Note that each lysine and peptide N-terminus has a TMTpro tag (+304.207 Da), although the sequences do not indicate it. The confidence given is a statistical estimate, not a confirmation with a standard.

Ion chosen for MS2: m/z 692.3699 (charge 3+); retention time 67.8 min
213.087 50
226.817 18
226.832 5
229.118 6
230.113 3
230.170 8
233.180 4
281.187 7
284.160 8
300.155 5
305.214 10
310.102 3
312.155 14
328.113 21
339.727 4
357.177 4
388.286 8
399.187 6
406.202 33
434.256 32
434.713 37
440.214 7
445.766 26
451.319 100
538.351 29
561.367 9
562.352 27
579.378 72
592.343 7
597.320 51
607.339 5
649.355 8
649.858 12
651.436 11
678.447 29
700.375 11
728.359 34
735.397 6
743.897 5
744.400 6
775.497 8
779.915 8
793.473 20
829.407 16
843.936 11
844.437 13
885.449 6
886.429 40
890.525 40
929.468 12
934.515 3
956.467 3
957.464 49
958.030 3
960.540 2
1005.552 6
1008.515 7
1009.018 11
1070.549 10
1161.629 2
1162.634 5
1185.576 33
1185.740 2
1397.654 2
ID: EYMTGALDPDVQK
Conf.: 0.99
Lower-ranked matches: -
PTMs: only the fixed ones
Monoisotopic mass: 2074.0902 Da
Mass error: -1.1 ppm
Cleavages seen: 12 of 12
Protein's organism: Bdellovibrio bacteriovorus
Residues the ladder does not order: none
Fragment assignments:
mz,ion
451.32,y(1)
579.38,y(2)
597.32,b(2)
213.09,internal DP
957.46,b(6)
890.53,y(5)
886.43,b(5)
728.36,b(3)
1185.58,b(8)
434.26,b(1)
678.45,y(3)
562.35,y(2)-NH3
445.77,y(5) 2+
328.11,internal DPD
793.47,y(4)
829.41,b(4)
312.16,internal PDV
929.47,a(6)
305.21,intact tag
1070.55,b(7)
561.37,y(2)-H2O
440.21,internal PDVQ
1005.55,y(6)
229.12,internal LD
300.16,internal ALD
339.73,y(3) 2+
357.18,internal GALD
230.11,internal TGA
1397.65,b(10)

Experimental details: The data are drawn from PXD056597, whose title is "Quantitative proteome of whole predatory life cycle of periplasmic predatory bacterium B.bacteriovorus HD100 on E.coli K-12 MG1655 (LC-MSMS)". Sample species: Bdellovibrio bacteriovorus HD100. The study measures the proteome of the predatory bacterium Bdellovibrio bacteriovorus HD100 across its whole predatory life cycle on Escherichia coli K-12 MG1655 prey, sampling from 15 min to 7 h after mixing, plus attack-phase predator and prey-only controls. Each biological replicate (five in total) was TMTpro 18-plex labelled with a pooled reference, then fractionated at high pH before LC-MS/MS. Digestion of the proteins employed trypsin. MS instrument: Orbitrap Fusion Lumos.